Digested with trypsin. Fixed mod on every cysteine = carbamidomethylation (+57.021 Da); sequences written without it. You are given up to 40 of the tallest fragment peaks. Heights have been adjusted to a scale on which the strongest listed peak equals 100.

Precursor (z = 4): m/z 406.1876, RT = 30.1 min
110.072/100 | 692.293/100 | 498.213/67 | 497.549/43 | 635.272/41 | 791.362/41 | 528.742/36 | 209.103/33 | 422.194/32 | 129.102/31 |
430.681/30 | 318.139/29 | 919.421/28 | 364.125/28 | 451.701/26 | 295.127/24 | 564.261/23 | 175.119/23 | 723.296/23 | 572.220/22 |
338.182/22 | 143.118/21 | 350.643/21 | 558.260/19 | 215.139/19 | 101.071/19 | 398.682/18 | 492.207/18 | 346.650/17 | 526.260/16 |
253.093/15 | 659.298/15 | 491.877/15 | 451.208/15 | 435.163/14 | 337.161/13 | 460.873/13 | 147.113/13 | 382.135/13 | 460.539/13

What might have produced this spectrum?
IEDHAHQVGHCYR
Probability correct: 0.99

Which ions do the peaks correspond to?
110.072 immonium H, 692.293 y5, 498.213 y3, 635.272 y4, 791.362 y6, 528.742 y8++, 209.103 internal-HA, 422.194 y10+++, 318.139 y4++, 919.421 y7, 364.125 internal-EDH-H2O, 451.701 y7-NH3++, 564.261 y9++, 175.119 y1, 338.182 y2, 215.139 a2, 101.071 immonium Q, 346.650 y5++, 253.093 internal-DH, 337.161 internal-AHQ, 460.873 y11+++ iso1, 382.135 internal-EDH, 460.539 y11+++

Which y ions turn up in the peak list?
y1, y2, y3, y4, y5, y6, y7, y8, y9, y10 and y11.

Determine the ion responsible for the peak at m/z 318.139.
m/z 318.139 is identified as y4++, representing the last 4 residues (HCYR), charge 2+.